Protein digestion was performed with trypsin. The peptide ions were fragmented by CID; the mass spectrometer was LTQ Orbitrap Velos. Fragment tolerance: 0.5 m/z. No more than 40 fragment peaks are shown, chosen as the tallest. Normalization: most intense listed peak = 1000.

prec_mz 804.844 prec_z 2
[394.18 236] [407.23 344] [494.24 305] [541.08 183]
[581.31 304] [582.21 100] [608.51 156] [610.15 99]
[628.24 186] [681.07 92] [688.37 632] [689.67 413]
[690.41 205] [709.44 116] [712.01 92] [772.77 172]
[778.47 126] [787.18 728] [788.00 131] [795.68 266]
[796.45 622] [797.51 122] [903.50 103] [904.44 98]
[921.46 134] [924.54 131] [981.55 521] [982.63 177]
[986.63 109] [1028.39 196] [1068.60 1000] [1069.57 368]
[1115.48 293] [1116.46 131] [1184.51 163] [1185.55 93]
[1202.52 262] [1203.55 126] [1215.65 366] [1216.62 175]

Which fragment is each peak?
b3 394.18, y3 407.23, y4 494.24, y5 581.31, y5 13C 582.21, y11++ 608.51, b5 628.24, y12++ 689.67, y6 709.44, y7-H2O 778.47, y7 796.45, y7 13C 797.51, y8 924.54, y9 981.55, y9 13C 982.63, b9 1028.39, y10 1068.60, y10 13C 1069.57, b10 1115.48, b10 13C 1116.46, b11-H2O 1184.51, b11-H2O 13C 1185.55, b11 1202.52, b11 13C 1203.55, y11 1215.65, y11 13C 1216.62

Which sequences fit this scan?
DDYFSGQSQSSPYK 99%